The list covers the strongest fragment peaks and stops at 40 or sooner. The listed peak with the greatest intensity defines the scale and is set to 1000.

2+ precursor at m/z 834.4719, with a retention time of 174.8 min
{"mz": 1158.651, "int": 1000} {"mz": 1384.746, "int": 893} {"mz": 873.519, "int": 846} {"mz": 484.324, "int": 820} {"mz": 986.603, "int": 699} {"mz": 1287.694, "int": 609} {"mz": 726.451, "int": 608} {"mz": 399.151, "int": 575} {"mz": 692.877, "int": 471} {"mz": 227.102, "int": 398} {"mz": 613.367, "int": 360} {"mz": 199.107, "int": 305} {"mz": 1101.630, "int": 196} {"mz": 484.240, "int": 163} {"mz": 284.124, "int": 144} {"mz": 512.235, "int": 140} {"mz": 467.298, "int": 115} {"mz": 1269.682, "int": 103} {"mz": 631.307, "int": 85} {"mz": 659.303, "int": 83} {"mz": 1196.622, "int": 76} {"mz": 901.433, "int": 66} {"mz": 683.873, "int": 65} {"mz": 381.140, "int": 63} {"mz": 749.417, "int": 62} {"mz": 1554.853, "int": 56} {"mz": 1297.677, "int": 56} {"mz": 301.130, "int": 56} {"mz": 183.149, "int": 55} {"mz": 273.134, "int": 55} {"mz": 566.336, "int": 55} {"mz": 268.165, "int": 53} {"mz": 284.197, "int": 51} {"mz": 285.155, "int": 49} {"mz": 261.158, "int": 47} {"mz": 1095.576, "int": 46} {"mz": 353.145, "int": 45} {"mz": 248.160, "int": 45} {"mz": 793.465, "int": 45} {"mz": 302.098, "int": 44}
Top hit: IGLPEGDLFLEPVLR, confident, 99%
Molecular formula: C78H126N18O22 | Cleavages seen: 11 of 14 | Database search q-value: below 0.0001 | Protein: ATPase AAA-type core domain-containing protein (CT0993, Q8KDQ2) | Protein's organism: Chlorobaculum tepidum | Neutral mass: 1666.929 Da
Ions assigned: 484.324 is y4, 613.367 is y5 +E, 726.451 is y6 +L, 873.519 is y7 +F, 986.603 is y8 +L, 1101.630 is y9 +D, 1158.651 is y10 +G, 1287.694 is y11 +E, 1384.746 is y12 +P, 692.877 is y12^2, 749.417 is y13^2 +L, 1554.853 is y14 +G, 284.197 is b3 +IGL, 467.298 is y4-17, 1269.682 is y11-18, 683.873 is y12-18^2, 199.107 is internal PE-28, 227.102 is internal PE, 261.158 is internal LF, 268.165 is internal GLP, 284.124 is internal PEG, 302.098 is internal EGD, 399.151 is internal PEGD, 512.235 is internal PEGDL, 659.303 is internal PEGDLF

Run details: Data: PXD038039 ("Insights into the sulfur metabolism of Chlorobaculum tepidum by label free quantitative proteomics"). Species: Chlorobaculum tepidum TLS. Sample conditions: material: whole cell lysate; time: 40 hours post incubation. The peptides result from digestion with trypsin. Ion dissociation was performed by HCD.